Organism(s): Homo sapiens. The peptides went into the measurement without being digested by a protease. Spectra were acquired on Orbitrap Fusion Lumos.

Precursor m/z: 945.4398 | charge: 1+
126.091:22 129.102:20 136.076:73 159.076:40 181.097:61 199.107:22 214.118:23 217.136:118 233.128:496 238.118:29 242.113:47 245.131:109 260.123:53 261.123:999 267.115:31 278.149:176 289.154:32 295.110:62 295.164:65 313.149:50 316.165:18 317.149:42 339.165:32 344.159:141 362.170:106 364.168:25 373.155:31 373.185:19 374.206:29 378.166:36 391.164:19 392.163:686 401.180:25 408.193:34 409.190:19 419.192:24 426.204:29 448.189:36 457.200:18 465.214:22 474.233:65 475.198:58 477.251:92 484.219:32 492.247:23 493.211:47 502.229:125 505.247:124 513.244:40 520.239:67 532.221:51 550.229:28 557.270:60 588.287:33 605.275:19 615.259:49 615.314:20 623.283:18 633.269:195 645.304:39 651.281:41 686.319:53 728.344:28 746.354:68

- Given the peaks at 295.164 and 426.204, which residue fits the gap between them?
  Gap of 131.040 observed, consistent with residue mass 131.040 for methionine (M).

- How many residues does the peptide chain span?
  Residues: 8.

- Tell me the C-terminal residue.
  Tyrosine, Y.

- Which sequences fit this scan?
  #1 TGTPYMLY (confidence 99%)

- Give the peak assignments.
  imm. Y = 136.076 | b2 = 159.076 | b3 = 260.123 | y2 = 295.164 | b4-H2O = 339.165 | y3-H2O = 408.193 | y3 = 426.204 | a5 = 492.247 | b5-H2O = 502.229 | b5 = 520.239 | a6 = 623.283 | b6-H2O = 633.269 | b6 = 651.281 | y5 = 686.319 | b7-H2O = 746.354

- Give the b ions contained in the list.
  b2, b3, b5 and b6.

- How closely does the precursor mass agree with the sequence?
  Error +1.2 ppm vs. calculated m/z 945.4386.